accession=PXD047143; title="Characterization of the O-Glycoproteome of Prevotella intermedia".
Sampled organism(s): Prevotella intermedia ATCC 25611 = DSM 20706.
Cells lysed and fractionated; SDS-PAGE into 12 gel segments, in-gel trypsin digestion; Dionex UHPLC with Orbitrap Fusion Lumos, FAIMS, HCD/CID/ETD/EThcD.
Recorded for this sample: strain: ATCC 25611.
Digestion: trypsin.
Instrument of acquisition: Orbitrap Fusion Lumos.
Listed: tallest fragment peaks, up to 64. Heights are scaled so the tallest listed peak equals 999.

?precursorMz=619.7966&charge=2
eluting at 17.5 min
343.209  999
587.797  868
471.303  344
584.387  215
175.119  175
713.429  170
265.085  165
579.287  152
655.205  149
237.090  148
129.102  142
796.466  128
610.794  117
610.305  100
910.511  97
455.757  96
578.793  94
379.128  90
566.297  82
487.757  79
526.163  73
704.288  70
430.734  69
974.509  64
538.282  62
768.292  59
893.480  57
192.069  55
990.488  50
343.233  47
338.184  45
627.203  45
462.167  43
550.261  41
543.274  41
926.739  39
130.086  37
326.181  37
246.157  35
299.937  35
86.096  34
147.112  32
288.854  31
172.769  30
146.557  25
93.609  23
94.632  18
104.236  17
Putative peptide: M(diox)TNM(ox)ELKPAR
Match confidence: fairly high, 90%
Modified residues: dioxidation on M1 and oxidation on M4; Elemental formula: C49H87N15O18S2; Error: -0.7 ppm; Matched intensity: 78%; Bond coverage: 9 of 9; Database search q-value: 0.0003; Residues the ladder does not order: none
Marked peaks: y3 343.209, parent-CH4SO^2+ 587.797, y4 471.303, y5 584.387, y1 175.119, y6 713.429, b2 265.085, b5 655.205, a2 237.090, y7-CH4SO 796.466, parent-H2O^2+ 610.794, y8-CH4SO 910.511, y8-CH4SO^2+ 455.757, b3 379.128, y8^2+ 487.757, b4 526.163, b6-CH4SO 704.288, y7^2+ 430.734, y8 974.509, y9^2+ 538.282, b6 768.292, b4-CH4SO 462.167, y3-NH3 326.181, y2 246.157, L/I immonium 86.096